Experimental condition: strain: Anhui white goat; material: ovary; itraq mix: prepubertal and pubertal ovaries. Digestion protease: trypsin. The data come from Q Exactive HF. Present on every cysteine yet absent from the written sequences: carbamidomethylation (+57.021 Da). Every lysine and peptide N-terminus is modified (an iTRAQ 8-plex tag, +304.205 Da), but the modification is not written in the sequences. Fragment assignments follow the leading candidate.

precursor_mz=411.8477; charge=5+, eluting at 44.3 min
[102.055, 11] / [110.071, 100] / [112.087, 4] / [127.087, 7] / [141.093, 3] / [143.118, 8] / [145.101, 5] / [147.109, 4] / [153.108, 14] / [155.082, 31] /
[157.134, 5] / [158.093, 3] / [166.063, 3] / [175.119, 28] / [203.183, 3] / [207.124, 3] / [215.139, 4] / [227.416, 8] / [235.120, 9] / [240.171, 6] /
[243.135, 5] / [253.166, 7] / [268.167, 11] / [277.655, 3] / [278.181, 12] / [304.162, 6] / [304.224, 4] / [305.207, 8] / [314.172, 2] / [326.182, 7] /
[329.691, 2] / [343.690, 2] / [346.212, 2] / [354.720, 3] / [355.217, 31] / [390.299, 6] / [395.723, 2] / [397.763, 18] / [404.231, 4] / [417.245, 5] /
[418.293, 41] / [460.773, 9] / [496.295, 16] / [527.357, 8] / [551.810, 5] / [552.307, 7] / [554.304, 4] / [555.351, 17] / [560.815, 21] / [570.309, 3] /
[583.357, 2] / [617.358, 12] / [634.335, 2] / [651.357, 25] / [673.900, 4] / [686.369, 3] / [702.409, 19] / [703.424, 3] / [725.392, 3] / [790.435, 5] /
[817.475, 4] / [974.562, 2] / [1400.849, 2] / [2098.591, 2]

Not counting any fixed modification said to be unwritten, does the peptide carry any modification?
No, there is none to report.

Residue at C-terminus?
Arginine (R)

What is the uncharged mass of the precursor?
2054.202 Da; that is (m/z − 1.00728) times 5.

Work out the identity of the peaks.
y1 175.119, y2 304.162, y3 417.245, y4 554.304, y4^2 277.655, y5 651.357, y5^2 326.182, y6^2 404.231, y7^2 460.773, y8^2 496.295, y9^2 560.815, y10^2 617.358, y11^2 673.900, y12^2 702.409, b1 418.293, b2 555.351, b2^2 278.181, b4^2 355.217, y1-17 158.093, y5-17 634.335, y6-17 790.435, y6-17^2 395.723, y8-17 974.562, y9-18^2 551.810, y9-17^2 552.307, b4-18^2 346.212, a1 390.299, a2 527.357, int PG-28 127.087, int PG 155.082, int HP-28 207.124, int LE-28 215.139, int HP 235.120, int LE 243.135, int PGL 268.167, int LEA 314.172, Imm-E 102.055, Imm-H 110.071, Imm-R-17 112.087

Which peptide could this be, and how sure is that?
LHPGLLEALRPHLER, 99%

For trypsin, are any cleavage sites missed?
No.

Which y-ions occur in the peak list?
y1, y2, y3, y4, y5, y6, y7, y8, y9, y10, y11 and y12.

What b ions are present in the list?
b1, b2 and b4.